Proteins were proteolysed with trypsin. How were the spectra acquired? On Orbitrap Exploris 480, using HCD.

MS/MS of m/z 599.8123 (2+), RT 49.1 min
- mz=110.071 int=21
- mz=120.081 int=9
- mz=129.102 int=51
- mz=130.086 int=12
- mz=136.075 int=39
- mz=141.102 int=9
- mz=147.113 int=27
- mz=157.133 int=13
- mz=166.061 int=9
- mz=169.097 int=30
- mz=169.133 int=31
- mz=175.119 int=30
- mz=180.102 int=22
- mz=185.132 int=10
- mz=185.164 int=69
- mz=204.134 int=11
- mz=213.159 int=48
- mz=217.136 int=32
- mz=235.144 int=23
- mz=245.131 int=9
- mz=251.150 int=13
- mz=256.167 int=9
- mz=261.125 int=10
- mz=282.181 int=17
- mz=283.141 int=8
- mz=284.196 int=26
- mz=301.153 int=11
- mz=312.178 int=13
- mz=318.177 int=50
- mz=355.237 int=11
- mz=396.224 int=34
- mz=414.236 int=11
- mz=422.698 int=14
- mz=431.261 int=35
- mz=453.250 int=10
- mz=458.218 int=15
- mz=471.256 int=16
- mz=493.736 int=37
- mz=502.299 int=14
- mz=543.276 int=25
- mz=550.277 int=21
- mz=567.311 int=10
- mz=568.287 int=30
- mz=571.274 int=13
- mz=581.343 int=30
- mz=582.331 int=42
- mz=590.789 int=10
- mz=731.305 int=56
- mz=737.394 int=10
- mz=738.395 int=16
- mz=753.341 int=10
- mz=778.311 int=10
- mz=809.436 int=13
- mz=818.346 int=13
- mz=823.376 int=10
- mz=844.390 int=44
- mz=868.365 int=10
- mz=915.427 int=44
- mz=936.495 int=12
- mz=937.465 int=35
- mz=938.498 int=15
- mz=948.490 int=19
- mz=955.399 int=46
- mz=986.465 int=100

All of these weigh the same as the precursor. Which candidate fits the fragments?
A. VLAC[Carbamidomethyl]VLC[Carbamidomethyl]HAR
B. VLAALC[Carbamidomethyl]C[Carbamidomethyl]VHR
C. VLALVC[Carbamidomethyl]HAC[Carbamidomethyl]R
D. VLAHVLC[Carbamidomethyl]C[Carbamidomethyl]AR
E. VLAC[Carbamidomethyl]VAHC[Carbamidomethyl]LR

Answer: B
How many b and y ions match? 8 for A, 14 for B, 8 for C, 8 for D and 8 for E.

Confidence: firm
Peak annotations: 110.071 imm. H | 175.119 y1+ | 185.164 a2+ | 213.159 b2+ | 256.167 LAA internal | 284.196 b3+ | 312.178 y2+ | 355.237 b4+ | 422.698 y6++ | 458.218 y7++ | 493.736 y8++ | 550.277 y9++ | 571.274 y4+ | 731.305 y5+ | 844.390 y6+ | 915.427 y7+ | 986.465 y8+